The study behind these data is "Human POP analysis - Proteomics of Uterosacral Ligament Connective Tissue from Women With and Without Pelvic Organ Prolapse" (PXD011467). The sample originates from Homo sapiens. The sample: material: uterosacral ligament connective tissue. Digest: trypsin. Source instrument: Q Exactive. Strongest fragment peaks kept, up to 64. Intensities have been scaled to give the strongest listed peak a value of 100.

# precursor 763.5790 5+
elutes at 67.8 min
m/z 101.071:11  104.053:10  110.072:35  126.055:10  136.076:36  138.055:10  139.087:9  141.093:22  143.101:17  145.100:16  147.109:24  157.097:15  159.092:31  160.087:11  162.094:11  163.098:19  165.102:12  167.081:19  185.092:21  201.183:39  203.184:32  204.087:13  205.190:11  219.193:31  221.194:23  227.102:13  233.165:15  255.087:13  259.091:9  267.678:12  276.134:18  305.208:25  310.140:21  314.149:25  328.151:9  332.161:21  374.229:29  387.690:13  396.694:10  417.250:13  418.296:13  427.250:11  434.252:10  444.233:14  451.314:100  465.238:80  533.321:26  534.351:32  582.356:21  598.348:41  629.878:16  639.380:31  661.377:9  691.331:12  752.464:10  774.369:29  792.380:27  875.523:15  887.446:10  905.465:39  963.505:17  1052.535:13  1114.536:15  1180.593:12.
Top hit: (itraq8)-C(cam)PETLFQPSFIGMESAGIHETTYNSIM(ox)K(itraq8) picked at isotope +1 (55%); or (itraq8)-C(cam)PETLFQPSFIGM(ox)ESAGIHETTYNSIMK(itraq8) picked at isotope +1 (15%); or (itraq8)-C(cam)PETLFQP(ox)SFIGMESAGIHETTYNSIMK(itraq8) picked at isotope +1 (10%); or (itraq8)-C(cam)PETLFQPSFIGMESAGIHETTYN(deam)SIM(ox)K(itraq8) (10%)
Annotated peaks, assuming the first:
| m/z | ion |
|---|---|
| 101.07 | Imm-Q |
| 104.05 | Imm-M |
| 110.07 | Imm-H |
| 136.08 | Imm-Y |
| 305.21 | intact tag |
| 451.31 | y1 |
| 465.24 | b1 |
| 534.35 | y2-CH4SO |
| 598.35 | y2 |
| 691.33 | b3 |
| 774.37 | b4-H2O |
| 792.38 | b4 |
| 887.45 | b5-H2O |
| 905.47 | b5 |
| 1052.54 | b6 |
| 1180.59 | b7 |